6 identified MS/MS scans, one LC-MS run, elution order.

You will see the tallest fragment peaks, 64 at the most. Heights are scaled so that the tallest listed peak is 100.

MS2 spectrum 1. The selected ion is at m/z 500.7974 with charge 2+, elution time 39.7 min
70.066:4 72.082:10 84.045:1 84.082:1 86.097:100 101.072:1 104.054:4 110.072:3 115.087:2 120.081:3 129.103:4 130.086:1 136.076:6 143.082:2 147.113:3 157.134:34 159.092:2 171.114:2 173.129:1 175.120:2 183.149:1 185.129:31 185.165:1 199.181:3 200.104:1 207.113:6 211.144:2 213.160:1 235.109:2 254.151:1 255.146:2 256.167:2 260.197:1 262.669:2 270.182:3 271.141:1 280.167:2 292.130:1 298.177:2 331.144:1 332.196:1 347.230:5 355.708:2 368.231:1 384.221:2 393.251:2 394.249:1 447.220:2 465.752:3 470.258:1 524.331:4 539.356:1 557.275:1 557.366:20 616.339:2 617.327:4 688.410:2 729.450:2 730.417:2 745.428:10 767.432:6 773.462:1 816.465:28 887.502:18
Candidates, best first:
1. IAAGMPLSIK (prob. 0.99)
Matched intensity: 77%
From protein: Biotin carboxylase (accC, A0A6L9JUL8)
Residues: 315-324
Protein's organism: Photorhabdus laumondii
Ions assigned: 70.066 is P immonium | 84.082 is K-NH3 immonium | 86.097 is L/I immonium | 104.054 is M immonium | 115.087 is AA-CO internal | 129.103 is y1-H2O | 130.086 is y1-NH3 | 143.082 is AA internal | 147.113 is y1 | 157.134 is a2 | 183.149 is PL-CO internal | 185.129 is b2 | 200.104 is AAG internal | 211.144 is PL internal | 256.167 is b3 | 260.197 is y2 | 270.182 is y5-H2O++ | 280.167 is PLS-H2O internal | 298.177 is PLS internal | 331.144 is AAGM internal | 347.230 is y3 | 539.356 is y5-H2O | 557.366 is y5 | 688.410 is y6 | 745.428 is y7 | 816.465 is y8 | 887.502 is y9

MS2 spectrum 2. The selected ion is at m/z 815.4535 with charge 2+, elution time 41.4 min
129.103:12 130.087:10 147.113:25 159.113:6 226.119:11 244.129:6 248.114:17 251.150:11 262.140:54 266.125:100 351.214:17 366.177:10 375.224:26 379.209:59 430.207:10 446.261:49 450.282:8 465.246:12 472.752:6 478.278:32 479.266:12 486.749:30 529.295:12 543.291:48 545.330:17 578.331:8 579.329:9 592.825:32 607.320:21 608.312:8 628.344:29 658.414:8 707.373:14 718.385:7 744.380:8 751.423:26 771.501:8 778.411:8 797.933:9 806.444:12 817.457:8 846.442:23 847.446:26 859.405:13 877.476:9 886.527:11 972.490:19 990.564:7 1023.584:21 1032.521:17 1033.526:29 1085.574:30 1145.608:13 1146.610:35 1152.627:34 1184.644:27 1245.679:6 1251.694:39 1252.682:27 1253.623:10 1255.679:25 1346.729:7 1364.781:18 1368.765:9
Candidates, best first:
1. GAHLVEHDLLVAIDK (prob. 0.99)
Matched intensity: 78%
From protein: Glyoxylate/hydroxypyruvate reductase A (ghrA, Q7N571)
Residues: 229-243
Protein's organism: Photorhabdus laumondii
Ions assigned: 129.103 is y1-H2O | 130.087 is y1-NH3 | 147.113 is y1 | 244.129 is y2-H2O | 248.114 is b3-H2O | 251.150 is HL internal | 262.140 is y2 | 266.125 is b3 | 351.214 is a4 | 366.177 is VEH internal | 375.224 is y3 | 379.209 is b4 | 430.207 is b8++ | 446.261 is y4 | 450.282 is a5 | 478.278 is b5 | 479.266 is HLVE internal | 486.749 is b9++ | 543.291 is b10++ | 545.330 is y5 | 579.329 is a6 | 592.825 is b11++ | 607.320 is b6 | 608.312 is b6 isotope | 628.344 is b12++ | 658.414 is y6 | 744.380 is b7 | 751.423 is y13++ | 771.501 is y7 | 806.444 is precursor-H2O++ | 859.405 is b8 | 886.527 is y8 | 972.490 is b9 | 1023.584 is y9 | 1085.574 is b10 | 1152.627 is y10 | 1184.644 is b11 | 1251.694 is y11 | 1252.682 is y11 isotope | 1255.679 is b12 | 1364.781 is y12 | 1368.765 is b13
Looks chimeric with: GPQTVLWGAGASAGTVR/2 at m/z 814.43, with 718.385 is y8 | 846.442 is y10 | 1032.521 is y11 | 1145.608 is y12 | 1253.623 is b14

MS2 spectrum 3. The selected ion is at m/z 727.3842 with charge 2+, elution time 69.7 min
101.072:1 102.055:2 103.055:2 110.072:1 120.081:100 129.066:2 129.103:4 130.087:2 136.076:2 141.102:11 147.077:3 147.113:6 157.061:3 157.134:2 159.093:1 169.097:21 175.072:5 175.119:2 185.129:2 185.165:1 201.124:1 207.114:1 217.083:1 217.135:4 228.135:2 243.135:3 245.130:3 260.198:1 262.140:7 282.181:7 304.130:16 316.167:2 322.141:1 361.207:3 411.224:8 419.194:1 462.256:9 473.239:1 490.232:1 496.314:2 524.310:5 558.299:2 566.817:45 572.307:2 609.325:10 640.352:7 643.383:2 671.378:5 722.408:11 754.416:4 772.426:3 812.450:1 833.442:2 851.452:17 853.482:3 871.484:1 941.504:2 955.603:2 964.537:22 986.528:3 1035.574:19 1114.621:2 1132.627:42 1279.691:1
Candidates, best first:
1. SSFPALELFTVDK (prob. 0.99)
Matched intensity: 91%
From protein: Sulfate ABC transporter substrate-binding protein (GPY51_06880, A0A6L9JIC0)
Residues: 294-306
Protein's organism: Photorhabdus laumondii
Ions assigned: 102.055 is E immonium | 120.081 is F immonium | 129.103 is y1-H2O | 130.087 is y1-NH3 | 141.102 is PA-CO internal | 147.077 is a2 | 147.113 is y1 | 157.061 is b2-H2O | 157.134 is AL-CO internal | 169.097 is PA internal | 175.072 is b2 | 185.129 is AL internal | 201.124 is TV internal | 217.135 is FP-CO internal | 243.135 is LE internal | 245.130 is FP internal | 262.140 is y2 | 282.181 is PAL internal | 304.130 is b3-H2O | 316.167 is FPA internal | 322.141 is b3 | 361.207 is y3 | 411.224 is PALE internal | 419.194 is b4 | 462.256 is y4 | 490.232 is b5 | 524.310 is PALEL internal | 558.299 is y10-NH3++ | 566.817 is y10++ | 609.325 is y5 | 640.352 is y11++ | 671.378 is PALELF internal | 722.408 is y6 | 833.442 is y7-H2O | 851.452 is y7 | 964.537 is y8 | 1035.574 is y9 | 1114.621 is y10-H2O | 1132.627 is y10 | 1279.691 is y11

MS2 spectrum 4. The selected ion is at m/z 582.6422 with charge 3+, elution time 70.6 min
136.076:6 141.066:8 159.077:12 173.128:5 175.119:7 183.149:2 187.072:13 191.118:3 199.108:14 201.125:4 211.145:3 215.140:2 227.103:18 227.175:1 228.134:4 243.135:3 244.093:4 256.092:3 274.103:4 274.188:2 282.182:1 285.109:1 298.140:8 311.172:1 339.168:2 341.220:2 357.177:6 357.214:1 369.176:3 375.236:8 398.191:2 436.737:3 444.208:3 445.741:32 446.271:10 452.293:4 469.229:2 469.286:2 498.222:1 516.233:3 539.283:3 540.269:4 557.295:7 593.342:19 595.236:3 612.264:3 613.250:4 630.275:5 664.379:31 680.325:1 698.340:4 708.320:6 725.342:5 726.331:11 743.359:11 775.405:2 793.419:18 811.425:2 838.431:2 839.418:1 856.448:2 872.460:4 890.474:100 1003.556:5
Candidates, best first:
1. GESLENLLPEAFATVR (prob. 0.99)
Matched intensity: 86%
From protein: Protein translocase subunit SecA (secA, Q7N156)
Residues: 57-72
Protein's organism: Photorhabdus laumondii
Ions assigned: 159.077 is a2 | 173.128 is SL-CO internal | 175.119 is y1 | 183.149 is LP-CO internal | 187.072 is b2 | 199.108 is PE-CO internal | 201.125 is SL internal | 211.145 is LP internal | 215.140 is LE-CO internal | 227.103 is PE internal | 227.175 is LL internal | 228.134 is NL internal | 243.135 is LE internal | 244.093 is EN internal | 256.092 is b3-H2O | 274.103 is b3 | 274.188 is y2 | 298.140 is PEA internal | 339.168 is LEN-H2O internal | 341.220 is NLL internal | 357.177 is LEN internal | 369.176 is b4-H2O | 375.236 is y3 | 436.737 is y8-H2O++ | 444.208 is SLEN internal | 445.741 is y8++ | 446.271 is y4 | 498.222 is b5-H2O | 516.233 is b5 | 593.342 is y5 | 612.264 is b6-H2O | 613.250 is b6-NH3 | 630.275 is b6 | 664.379 is y6 | 725.342 is b7-H2O | 726.331 is b7-NH3 | 743.359 is b7 | 775.405 is y7-H2O | 793.419 is y7 | 838.431 is b8-H2O | 839.418 is b8-NH3 | 856.448 is b8 | 872.460 is y8-H2O | 890.474 is y8 | 1003.556 is y9

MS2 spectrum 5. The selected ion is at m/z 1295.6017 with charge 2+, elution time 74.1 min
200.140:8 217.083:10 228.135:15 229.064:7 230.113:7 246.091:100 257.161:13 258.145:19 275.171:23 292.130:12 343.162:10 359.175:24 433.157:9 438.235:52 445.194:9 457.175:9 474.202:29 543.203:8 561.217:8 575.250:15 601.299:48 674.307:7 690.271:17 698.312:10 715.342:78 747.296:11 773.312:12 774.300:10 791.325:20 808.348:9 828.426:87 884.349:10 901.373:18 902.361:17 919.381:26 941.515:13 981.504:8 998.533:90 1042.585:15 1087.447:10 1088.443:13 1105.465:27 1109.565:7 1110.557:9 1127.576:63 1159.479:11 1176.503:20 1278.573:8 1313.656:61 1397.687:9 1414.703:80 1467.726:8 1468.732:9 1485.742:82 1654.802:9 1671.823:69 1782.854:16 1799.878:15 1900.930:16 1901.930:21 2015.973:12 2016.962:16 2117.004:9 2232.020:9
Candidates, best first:
1. MNIDTDTQWATWEGILNYYQK (prob. 0.99)
Matched intensity: 93%
From protein: Fructose-bisphosphate aldolase (fbaA, A0A6L9JJG4)
Residues: 285-305
Protein's organism: Photorhabdus laumondii
Ions assigned: 200.140 is NI-CO internal | 217.083 is DT internal | 228.135 is NI internal | 229.064 is b2-NH3 | 230.113 is TQ internal | 246.091 is b2 | 257.161 is y2-H2O | 258.145 is y2-NH3 | 275.171 is y2 | 292.130 is YQ internal | 343.162 is NID internal | 359.175 is b3 | 433.157 is DTDT internal | 438.235 is y3 | 445.194 is IDTD internal | 457.175 is b4-NH3 | 474.202 is b4 | 575.250 is b5 | 601.299 is y4 | 690.271 is b6 | 698.312 is y5-NH3 | 715.342 is y5 | 773.312 is b7-H2O | 774.300 is b7-NH3 | 791.325 is b7 | 828.426 is y6 | 901.373 is b8-H2O | 902.361 is b8-NH3 | 919.381 is b8 | 941.515 is y7 | 981.504 is y8-NH3 | 998.533 is y8 | 1087.447 is b9-H2O | 1088.443 is b9-NH3 | 1105.465 is b9 | 1109.565 is y9-H2O | 1110.557 is y9-NH3 | 1127.576 is y9 | 1159.479 is b10-NH3 | 1176.503 is b10 | 1313.656 is y10 | 1397.687 is y11-NH3 | 1414.703 is y11 | 1467.726 is y12-H2O | 1468.732 is y12-H2O isotope | 1485.742 is y12 | 1654.802 is y13-NH3 | 1671.823 is y13 | 1782.854 is y14-NH3 | 1799.878 is y14 | 1900.930 is y15 | 1901.930 is y15 isotope | 2117.004 is y17 | 2232.020 is y18

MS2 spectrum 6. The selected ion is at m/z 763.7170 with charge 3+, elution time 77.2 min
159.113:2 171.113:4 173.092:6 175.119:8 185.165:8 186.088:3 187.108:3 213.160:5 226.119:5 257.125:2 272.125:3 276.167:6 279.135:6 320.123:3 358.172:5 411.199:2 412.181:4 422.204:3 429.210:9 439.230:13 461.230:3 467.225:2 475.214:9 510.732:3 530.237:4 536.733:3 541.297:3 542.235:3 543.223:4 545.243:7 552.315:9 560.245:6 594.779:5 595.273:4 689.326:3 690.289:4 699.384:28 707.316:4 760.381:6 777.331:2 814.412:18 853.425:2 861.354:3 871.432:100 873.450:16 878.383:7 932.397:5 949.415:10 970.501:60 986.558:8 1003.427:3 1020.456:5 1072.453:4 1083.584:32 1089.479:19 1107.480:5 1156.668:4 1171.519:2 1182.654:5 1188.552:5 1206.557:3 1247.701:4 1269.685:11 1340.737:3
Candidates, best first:
1. ATANAMFGNAASVLVGDFIYTR (prob. 0.99)
Matched intensity: 81%
From protein: Octaprenyl diphosphate synthase (ispB, A0A6L9JTE2)
Residues: 97-118
Protein's organism: Photorhabdus laumondii
Ions assigned: 159.113 is SV-CO internal | 173.092 is b2 | 175.119 is y1 | 185.165 is VL-CO internal | 186.088 is AN internal | 187.108 is SV internal | 213.160 is VL internal | 226.119 is b3-H2O | 257.125 is ANA internal | 272.125 is VGD internal | 276.167 is y2 | 320.123 is GDF internal | 358.172 is b4 | 411.199 is b5-H2O | 412.181 is b5-NH3 | 422.204 is y3-NH3 | 429.210 is b5 | 439.230 is y3 | 542.235 is b6-H2O | 543.223 is b6-NH3 | 552.315 is y4 | 560.245 is b6 | 690.289 is b7-NH3 | 699.384 is y5 | 707.316 is b7 | 814.412 is y6 | 853.425 is y7-H2O | 861.354 is b9-NH3 | 871.432 is y7 | 878.383 is b9 | 932.397 is b10-NH3 | 949.415 is b10 | 970.501 is y8 | 1003.427 is b11-NH3 | 1020.456 is b11 | 1083.584 is y9 | 1089.479 is b12-H2O | 1107.480 is b12 | 1182.654 is y10 | 1188.552 is b13-H2O | 1206.557 is b13 | 1269.685 is y11

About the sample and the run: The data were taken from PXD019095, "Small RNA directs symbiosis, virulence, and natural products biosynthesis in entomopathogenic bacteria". Sample from Photorhabdus laumondii. The study examines how the Hfq-dependent small RNA ArcZ controls specialized metabolite production in entomopathogenic bacteria by base-pairing with the mRNA of the repressor HexA. Label-free proteomics of bacterial cell pellets was used alongside transcriptomics to describe the regulon. Protease: trypsin. Spectra from Q Exactive.